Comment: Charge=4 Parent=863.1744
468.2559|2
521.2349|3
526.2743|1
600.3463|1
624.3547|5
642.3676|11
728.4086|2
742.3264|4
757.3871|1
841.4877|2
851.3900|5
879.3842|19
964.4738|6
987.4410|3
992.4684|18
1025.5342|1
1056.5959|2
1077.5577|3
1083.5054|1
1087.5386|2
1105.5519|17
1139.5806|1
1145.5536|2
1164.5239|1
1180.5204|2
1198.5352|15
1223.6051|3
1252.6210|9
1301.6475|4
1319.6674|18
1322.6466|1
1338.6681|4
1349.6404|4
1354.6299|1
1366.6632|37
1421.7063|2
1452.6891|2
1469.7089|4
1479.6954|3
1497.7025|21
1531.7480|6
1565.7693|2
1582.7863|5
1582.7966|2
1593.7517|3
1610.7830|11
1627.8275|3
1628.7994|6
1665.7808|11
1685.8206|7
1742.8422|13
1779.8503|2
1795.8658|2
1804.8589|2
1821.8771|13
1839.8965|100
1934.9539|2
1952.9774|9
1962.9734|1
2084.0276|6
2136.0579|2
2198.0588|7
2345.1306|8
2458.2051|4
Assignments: -
Shortlist: no reliable match
Measured neutral mass: 3448.668 Da

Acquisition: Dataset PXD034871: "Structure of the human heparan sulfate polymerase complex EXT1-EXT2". Derived from Homo sapiens. Conditions of this sample: strain: FreeStyle 293-F; material: purified recombinant protein complex (EXT1-EXT2); genotype: co-expression of N-terminally truncated EXT1 and EXT2 (His-tagged, secreted); extract: in-gel trypsin digest. Proteolytic enzyme: trypsin. Instrument | Q Exactive.